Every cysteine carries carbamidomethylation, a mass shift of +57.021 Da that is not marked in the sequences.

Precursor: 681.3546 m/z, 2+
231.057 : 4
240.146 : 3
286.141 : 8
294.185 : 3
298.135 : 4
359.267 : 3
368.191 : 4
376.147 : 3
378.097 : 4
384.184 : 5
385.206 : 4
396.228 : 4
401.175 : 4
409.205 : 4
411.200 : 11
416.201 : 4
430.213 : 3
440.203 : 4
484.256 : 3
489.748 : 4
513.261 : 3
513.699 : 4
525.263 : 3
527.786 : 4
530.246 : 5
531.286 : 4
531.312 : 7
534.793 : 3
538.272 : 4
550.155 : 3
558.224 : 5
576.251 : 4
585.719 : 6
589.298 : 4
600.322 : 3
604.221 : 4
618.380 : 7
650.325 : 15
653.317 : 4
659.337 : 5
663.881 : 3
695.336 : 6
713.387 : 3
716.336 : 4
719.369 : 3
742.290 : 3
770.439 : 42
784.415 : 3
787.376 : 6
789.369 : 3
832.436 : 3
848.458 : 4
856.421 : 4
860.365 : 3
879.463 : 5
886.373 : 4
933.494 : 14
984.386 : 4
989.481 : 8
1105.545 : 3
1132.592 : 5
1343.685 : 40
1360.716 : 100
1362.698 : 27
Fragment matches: y3+ +LVK at 359.267; y5+ +N(deam)G at 531.312; y8+ +PAA at 770.439; y9+ +Y at 933.494; y10++ +Q at 531.286; y11+ +A at 1132.592; b4-H2O+ at 411.200
Proposed peptide: QTAQYPAAN(deam)GLVK
Certainty: long shot

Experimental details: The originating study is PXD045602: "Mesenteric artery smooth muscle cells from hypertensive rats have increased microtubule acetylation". Species: Rattus norvegicus. Sample details: material: mesenteric artery; extract: anti-acetylated tubulin immunoprecipitation, trypsin and Glu-C digest. Digestion protease: trypsin. Which instrument? timsTOF Pro. Charge deconvolution was applied to those fragments whose charge was readable.